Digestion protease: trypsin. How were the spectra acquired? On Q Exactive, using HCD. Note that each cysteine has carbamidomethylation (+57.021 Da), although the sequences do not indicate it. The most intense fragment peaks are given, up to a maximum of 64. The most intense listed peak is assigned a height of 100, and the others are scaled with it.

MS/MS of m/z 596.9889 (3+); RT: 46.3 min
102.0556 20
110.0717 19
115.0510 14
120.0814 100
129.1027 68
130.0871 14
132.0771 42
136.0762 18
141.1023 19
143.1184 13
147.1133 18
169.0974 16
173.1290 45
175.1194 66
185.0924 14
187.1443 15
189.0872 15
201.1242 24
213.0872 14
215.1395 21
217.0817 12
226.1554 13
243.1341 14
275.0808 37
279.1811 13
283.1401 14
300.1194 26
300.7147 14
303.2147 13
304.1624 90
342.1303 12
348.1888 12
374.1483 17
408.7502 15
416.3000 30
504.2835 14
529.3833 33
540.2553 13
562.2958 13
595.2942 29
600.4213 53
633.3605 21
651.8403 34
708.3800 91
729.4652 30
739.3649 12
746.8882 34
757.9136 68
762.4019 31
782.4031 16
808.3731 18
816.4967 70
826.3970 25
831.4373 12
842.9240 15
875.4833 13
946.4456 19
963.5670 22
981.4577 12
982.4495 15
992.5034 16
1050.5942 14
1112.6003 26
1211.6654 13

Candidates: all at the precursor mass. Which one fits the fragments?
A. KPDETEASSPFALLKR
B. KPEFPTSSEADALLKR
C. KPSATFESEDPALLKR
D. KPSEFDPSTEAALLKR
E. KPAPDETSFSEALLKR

The answer is E.

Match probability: 99%
Assignments: {"y1": 175.12, "y2": 303.21, "y3": 416.30, "y4": 529.38, "y5": 600.42, "y5++": 300.71, "y6": 729.47, "y7": 816.50, "y7++": 408.75, "y8": 963.57, "y9": 1050.59, "y13++": 746.89, "y14++": 782.40, "b2": 226.16, "b7": 739.36, "b8": 826.40, "b3-H2O": 279.18, "PDE internal": 342.13, "imm E": 102.06, "imm F": 120.08}